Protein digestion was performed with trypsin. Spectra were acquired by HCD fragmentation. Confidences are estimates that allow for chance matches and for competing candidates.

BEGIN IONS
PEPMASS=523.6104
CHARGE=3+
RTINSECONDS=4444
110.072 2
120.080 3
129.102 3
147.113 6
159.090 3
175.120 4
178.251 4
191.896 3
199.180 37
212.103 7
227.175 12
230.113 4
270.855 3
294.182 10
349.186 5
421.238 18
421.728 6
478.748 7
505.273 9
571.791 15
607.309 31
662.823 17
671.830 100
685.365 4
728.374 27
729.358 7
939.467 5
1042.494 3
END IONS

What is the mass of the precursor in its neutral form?
Multiplying (m/z − 1.00728) by 3 gives a neutral mass of 1567.809 Da.

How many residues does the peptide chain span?
Residue count: 13.

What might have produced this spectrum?
IIEAWDRPNEGIR
Confidence: 99%

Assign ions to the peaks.
immonium W at 159.090, y1 at 175.120, a2 at 199.180, int PN at 212.103, b2 at 227.175, y7^2 at 421.238, y8^2 at 478.748, y9^2 at 571.791, y10^2 at 607.309, y11-H2O^2 at 662.823, y11^2 at 671.830, y6 at 685.365, y8-NH3 at 939.467

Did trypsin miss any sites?
None were missed.

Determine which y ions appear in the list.
y1, y6, y7, y8, y9, y10 and y11.

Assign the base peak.
m/z 671.830 is labelled y11^2, which refers to the last 11 residues (EAWDRPNEGIR), charge 2+.